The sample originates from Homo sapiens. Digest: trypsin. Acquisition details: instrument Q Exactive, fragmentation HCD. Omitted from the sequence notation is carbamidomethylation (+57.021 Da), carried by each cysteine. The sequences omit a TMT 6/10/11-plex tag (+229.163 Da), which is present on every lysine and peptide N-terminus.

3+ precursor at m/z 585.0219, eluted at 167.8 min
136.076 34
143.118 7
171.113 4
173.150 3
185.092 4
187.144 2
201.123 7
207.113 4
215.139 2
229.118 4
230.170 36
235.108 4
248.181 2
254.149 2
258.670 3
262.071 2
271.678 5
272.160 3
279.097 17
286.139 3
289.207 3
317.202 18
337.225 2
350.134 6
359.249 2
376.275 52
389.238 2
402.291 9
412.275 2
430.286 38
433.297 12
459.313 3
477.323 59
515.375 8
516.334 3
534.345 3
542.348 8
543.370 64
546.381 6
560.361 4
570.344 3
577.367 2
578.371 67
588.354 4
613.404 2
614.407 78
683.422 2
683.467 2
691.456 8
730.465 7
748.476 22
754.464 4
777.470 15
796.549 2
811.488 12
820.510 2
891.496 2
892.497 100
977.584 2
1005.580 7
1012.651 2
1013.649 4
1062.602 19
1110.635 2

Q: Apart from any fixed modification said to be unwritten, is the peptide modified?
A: No modification to report.

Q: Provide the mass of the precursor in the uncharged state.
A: From (m/z − 1.00728) × 3 we get 1752.044 Da.

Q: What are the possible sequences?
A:
#1 SLLAYDLGLTTK - 99%

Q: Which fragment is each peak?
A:
ion	m/z
y1	376.275
y2	477.323
y3	578.371
y4	691.456
y5	748.476
b1	317.202
b2	430.286
b3	543.370
b4	614.407
b5	777.470
b6	892.497
b7	1005.580
b8	1062.602
y1-NH3	359.249
y2-H2O	459.313
y3-H2O	560.361
y4-H2O++	337.225
y5-H2O	730.465
b2-H2O	412.275
a1	289.207
a2	402.291
a3	515.375
a7	977.584
int. LG-CO	143.118
int. LG	171.113
int. LT-CO	187.144
int. DL-CO	201.123
int. AY-CO	207.113
int. LT	215.139
int. DL	229.118
int. AY	235.108
int. GLT-H2O	254.149
int. GLT	272.160
int. YD	279.097
int. DLG	286.139
int. AYD	350.134
imm(Y)	136.076
whole tag	230.170

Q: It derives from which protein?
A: Myeloid cell nuclear differentiation antigen (MNDA, P41218), residues 27 to 38.

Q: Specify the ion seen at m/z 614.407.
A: Peak at m/z 614.407, assigned b4: the first 4 residues (SLLA), charge 1+.